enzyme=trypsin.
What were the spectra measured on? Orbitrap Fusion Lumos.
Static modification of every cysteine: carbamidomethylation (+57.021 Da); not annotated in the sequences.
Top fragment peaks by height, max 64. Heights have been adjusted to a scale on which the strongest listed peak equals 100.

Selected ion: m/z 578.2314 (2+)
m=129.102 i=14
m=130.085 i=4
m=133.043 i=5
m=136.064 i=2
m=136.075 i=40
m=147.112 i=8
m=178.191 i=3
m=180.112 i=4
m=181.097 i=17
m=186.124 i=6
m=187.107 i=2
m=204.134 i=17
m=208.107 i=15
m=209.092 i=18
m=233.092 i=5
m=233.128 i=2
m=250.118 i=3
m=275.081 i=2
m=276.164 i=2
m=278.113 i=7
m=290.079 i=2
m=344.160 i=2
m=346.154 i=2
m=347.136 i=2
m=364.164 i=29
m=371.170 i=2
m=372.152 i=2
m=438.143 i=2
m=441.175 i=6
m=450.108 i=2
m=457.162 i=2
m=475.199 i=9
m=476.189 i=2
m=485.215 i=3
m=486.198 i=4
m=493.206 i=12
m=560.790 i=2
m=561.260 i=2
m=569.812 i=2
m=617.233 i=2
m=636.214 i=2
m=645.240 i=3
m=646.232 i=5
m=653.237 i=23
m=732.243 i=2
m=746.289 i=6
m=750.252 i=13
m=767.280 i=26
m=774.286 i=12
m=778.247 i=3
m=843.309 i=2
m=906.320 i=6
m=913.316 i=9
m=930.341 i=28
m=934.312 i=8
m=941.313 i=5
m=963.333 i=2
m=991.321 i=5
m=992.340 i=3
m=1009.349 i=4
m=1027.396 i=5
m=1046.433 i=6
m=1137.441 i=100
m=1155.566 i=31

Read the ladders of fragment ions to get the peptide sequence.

A neutral mass of 1154.448 Da follows from the precursor at m/z 578.2314 with charge 2+.

Beginning at water plus a proton (19.018), read the y ions from the C-terminus:
y1 147.112: +128.094 = K
y2 204.134: +57.022 = G
y3 364.164: +160.030 = C(+57.02)
y4 493.206: +129.042 = E
y5 653.237: +160.031 = C(+57.02)
y6 767.280: +114.043 = N
y7 930.341: +163.061 = Y
y8 1027.396: +97.055 = P
Going from the last y ion to the whole peptide (MH+): 128.06 = Q

Peptide: QPYNCECGK | calculated mass: 1154.448 Da.

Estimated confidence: almost certain, 99%
Peak annotations: 129.102 y1-H2O+, 130.085 y1-NH3+, 133.043 imm C(cam), 136.075 imm Y, 147.112 y1+, 186.124 y2-H2O+, 187.107 y2-NH3+, 204.134 y2+, 208.107 b2-H2O+, 209.092 b2-NH3+, 250.118 internal YN-CO, 275.081 internal NC, 278.113 internal YN, 290.079 internal CE, 346.154 y3-H2O+, 347.136 y3-NH3+, 364.164 y3+, 371.170 b3-H2O+, 372.152 b3-NH3+, 438.143 internal YNC, 450.108 internal CEC, 457.162 y7-NH3++, 475.199 y4-H2O+, 485.215 b4-H2O+, 486.198 b4-NH3+, 493.206 y4+, 636.214 y5-NH3+, 645.240 b5-H2O+, 646.232 b5-NH3+, 653.237 y5+, 750.252 y6-NH3+, 767.280 y6+, 774.286 b6-H2O+, 913.316 y7-NH3+, 930.341 y7+, 934.312 b7-H2O+, 1009.349 b8+, 1027.396 y8+